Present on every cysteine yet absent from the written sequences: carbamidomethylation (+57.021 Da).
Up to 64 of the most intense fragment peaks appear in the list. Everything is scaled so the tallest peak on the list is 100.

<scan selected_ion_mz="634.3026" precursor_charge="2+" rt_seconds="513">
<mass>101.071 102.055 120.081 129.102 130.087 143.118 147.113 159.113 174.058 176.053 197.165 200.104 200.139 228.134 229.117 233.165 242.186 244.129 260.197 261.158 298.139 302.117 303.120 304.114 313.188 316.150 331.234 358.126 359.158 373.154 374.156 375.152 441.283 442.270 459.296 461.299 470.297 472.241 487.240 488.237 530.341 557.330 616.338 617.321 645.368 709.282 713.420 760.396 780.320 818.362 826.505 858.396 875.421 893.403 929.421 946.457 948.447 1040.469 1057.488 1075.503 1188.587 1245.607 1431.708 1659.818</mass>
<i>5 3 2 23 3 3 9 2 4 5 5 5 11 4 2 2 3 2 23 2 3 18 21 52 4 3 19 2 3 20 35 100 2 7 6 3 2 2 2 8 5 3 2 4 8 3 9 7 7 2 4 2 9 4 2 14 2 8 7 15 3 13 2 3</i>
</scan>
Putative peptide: NIFIAGCSEEK
Probability: 90%
Modifications: only the fixed ones
Elemental formula: C54H86N14O19S
Calculated mass: 1266.5914 Da
Precursor mass error: -0.6 ppm
Share of listed intensity explained: 14%
Precursor neutral mass: 1266.591 Da
Residues the ladder does not order: N1-I2, G6-E10
Annotated peaks:
129.102 y(1)-H2O
200.139 a(2)
147.113 y(1)
1040.469 y(9)
780.320 y(7)
228.134 b(2)
893.403 y(8)
130.087 y(1)-NH3
709.282 y(6)
102.055 imm(E)
120.081 imm(F)

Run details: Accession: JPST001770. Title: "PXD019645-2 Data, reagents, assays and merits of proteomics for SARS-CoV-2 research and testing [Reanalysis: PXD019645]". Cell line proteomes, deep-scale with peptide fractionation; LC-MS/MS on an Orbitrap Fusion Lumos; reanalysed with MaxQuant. Peptides were generated by digestion with trypsin. Tandem mass spectra were obtained on Orbitrap Fusion Lumos.